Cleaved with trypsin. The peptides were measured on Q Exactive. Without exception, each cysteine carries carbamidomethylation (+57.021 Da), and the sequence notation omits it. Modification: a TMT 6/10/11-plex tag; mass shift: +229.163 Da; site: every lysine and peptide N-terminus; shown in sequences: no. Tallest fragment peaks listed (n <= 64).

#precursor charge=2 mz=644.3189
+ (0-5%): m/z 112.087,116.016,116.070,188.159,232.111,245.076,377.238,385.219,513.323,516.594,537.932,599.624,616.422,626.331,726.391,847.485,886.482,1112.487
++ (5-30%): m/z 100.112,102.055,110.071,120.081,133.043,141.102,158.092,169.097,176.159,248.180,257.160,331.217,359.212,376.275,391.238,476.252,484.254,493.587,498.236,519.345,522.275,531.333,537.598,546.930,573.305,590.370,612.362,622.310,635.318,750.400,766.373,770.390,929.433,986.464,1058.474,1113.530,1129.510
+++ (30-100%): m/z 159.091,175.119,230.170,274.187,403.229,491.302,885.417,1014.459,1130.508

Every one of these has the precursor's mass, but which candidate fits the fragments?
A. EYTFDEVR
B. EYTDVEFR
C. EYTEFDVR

It is A, EYTFDEVR.

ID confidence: 90%
Fragment matches: 102.055: E immonium | 112.087: R-NH3 immonium | 120.081: F immonium | 158.092: y1-NH3+ | 175.119: y1+ | 230.170: tag ion | 245.076: internal-DE | 257.160: y2-NH3+ | 274.187: y2+ | 331.217: a1+ | 359.212: b1+ | 385.219: y3-H2O+ | 403.229: y3+ | 522.275: b2+ | 635.318: precursor-H2O++ | 766.373: y6+ | 770.390: b4+ | 885.417: b5+ | 929.433: y7+ | 986.464: a6+ | 1014.459: b6+ | 1113.530: b7+